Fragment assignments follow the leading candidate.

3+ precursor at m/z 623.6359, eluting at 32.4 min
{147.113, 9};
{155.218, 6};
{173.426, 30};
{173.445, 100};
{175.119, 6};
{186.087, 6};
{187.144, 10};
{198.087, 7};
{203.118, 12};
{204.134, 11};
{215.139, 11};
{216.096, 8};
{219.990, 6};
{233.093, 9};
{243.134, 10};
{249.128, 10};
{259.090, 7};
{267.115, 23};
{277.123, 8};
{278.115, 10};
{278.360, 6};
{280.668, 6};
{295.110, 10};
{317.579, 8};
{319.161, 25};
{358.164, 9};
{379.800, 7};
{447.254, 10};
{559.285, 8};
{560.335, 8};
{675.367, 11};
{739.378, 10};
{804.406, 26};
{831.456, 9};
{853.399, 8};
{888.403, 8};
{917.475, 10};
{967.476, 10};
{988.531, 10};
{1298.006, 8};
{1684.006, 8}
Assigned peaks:
147.11	y1
204.13	y2
267.12	a2
295.11	b2
319.16	y3
447.25	y4
559.29	y10 2+
560.34	y5
675.37	y6
804.41	y7
888.40	b8-CH4SO
988.53	y9
Assignment: M(ox)FNTIEEAIEDIKN(deam)GK
Confidence: high, 99%
Modifications: oxidation on M1 and deamidation on N14 | Chemical formula: C80H129N19O30S | Intensity explained: 31% | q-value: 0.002 | Source protein: Riboflavin biosynthesis protein RibBA (ribBA, Q186Q4) | Location: 1-16 | Species: Clostridioides difficile | Order taken from the database: M1-F2, N3-E6, A8-I9

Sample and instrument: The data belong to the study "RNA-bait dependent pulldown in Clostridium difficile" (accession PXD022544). The sample was prepared from Clostridioides difficile 630. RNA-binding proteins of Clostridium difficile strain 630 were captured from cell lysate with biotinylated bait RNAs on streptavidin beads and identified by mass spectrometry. Experimental condition: strain: 630; material: cell lysate; extract: RNA-bait pull-down eluate (streptavidin beads). The protein sample was treated with trypsin for digestion. Mass spectrometer: Orbitrap Fusion. Fragmentation method: HCD.